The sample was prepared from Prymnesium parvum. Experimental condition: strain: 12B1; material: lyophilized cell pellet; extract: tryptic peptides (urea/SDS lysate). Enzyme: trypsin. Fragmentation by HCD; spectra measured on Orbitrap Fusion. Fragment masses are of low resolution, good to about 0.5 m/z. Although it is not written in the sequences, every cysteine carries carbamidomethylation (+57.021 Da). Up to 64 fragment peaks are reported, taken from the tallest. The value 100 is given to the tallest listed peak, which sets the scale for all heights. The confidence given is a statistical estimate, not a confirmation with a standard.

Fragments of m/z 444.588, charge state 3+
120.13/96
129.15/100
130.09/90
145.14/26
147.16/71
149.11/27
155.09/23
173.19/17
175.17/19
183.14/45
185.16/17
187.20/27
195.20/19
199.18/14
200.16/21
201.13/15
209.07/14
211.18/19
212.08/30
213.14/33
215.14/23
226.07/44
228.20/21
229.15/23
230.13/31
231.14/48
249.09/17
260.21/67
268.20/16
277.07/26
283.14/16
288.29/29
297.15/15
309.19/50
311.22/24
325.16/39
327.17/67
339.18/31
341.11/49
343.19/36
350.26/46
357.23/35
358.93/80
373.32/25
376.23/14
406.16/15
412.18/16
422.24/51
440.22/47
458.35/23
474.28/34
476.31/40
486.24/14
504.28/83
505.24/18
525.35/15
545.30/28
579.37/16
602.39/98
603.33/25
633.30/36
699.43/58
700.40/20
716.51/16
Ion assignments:
immonium F 120.13
y1-H2O 129.15
y1 147.16
y3++ 187.20
a2 200.16
b2-NH3 211.18
b2 228.20
y2 260.21
b3-H2O 339.18
y7++ 350.26
b3 357.23
y3 373.32
y4 474.28
b4-H2O 486.24
b4 504.28
b4 13C 505.24
y5 545.30
y6 or y11++ 602.39
b5 633.30
y7 699.43
y7 13C 700.40
Candidate: KVEFEPGATIIK (very high, 99%)
Formula: C62H102N14O18; Theoretical neutral mass: 1330.7497 Da; Cleavages seen: 9 of 11; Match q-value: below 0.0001; Protein's organism: Prymnesium parvum; Residues whose order the peaks leave open: K1-V2, P6-G7